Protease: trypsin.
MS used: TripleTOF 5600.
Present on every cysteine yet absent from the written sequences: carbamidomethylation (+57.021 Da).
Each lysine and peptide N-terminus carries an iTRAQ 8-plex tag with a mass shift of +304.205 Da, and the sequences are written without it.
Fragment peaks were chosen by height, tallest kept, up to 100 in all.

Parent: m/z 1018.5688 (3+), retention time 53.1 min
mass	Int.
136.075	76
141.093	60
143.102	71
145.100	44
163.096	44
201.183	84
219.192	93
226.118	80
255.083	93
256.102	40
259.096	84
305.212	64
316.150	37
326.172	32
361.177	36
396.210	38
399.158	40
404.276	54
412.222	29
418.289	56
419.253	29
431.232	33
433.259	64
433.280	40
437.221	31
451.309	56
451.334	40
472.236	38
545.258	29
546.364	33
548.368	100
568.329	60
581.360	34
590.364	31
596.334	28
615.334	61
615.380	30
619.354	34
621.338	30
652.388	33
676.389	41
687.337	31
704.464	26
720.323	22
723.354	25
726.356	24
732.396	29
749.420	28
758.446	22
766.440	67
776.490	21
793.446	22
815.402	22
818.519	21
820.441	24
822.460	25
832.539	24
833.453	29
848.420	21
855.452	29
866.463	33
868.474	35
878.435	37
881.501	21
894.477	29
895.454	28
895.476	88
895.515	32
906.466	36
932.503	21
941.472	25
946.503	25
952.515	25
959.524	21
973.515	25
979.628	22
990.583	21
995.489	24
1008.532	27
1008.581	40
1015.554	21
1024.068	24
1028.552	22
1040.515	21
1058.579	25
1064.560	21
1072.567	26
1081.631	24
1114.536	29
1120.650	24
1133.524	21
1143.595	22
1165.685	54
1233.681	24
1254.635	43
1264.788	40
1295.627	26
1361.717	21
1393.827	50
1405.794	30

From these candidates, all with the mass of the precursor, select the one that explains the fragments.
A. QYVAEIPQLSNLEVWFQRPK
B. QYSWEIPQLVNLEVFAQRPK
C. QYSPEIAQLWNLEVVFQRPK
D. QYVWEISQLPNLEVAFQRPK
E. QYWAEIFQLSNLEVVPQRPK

A, which is QYVAEIPQLSNLEVWFQRPK. How many b and y ions does each candidate match? 10 for A, 5 for B, 5 for C, 5 for D and 5 for E.

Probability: 99%
Ions assigned:
imm. Y	136.075
whole tag	305.212
b1	433.280
y2	548.368
a2	568.329
b2	596.334
y3	704.464
b4-NH3	749.420
b4	766.440
y4	832.539
b5	895.476
b6	1008.581
y6	1165.685
b8	1233.681